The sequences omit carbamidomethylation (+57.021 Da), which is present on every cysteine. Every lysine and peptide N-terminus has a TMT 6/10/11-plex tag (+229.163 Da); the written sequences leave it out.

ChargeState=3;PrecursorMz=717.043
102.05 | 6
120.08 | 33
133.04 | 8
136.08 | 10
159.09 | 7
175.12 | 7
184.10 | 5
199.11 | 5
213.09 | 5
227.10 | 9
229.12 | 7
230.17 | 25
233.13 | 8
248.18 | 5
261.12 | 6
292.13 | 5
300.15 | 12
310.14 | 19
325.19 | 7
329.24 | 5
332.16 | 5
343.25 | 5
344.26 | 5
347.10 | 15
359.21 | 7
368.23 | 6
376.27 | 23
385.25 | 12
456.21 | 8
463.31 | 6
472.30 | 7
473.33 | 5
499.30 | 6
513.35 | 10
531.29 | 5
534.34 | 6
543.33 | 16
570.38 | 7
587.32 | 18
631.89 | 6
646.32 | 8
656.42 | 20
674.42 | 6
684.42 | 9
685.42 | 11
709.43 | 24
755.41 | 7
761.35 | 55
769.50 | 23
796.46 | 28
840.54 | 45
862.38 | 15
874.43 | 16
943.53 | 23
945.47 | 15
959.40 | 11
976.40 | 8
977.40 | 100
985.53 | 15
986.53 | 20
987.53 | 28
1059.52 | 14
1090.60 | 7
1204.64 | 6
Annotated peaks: 175.12 [y1], 385.25 [y3], 499.30 [y4], 709.43 [y6], 796.46 [y7], 943.53 [y8], 1090.60 [y9], 1204.64 [y10], 531.29 [b3], 646.32 [b4], 761.35 [b5], 874.43 [b6], 945.47 [b7], 1059.52 [b8], 368.23 [y3-NH3], 300.15 [DIA internal], 325.19 [PLN internal], 332.16 [FSP internal], 102.05 [immonium E], 120.08 [immonium F], 230.17 [intact tag]
Peptide call: ATEN[Deamidated]DIANFFSPLNPIR (confidence 99%)
Modifications: deamidation on N4
Matched intensity: 36%
Bond coverage: 12 of 16
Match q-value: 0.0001
Protein match: RRM domain-containing protein (HNRNPH3, A0ABI7ZBL6)
Protein positions: 206-222
Species: Felis catus
Measured neutral mass: 2148.107 Da
Residues whose order the peaks leave open: A1-E3, P12-L13, P15-I16

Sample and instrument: The sample originates from Felis catus. Recorded for this sample: material: kidney cortex. Proteins were cut into peptides with trypsin. MS/MS acquired on Orbitrap Fusion Lumos.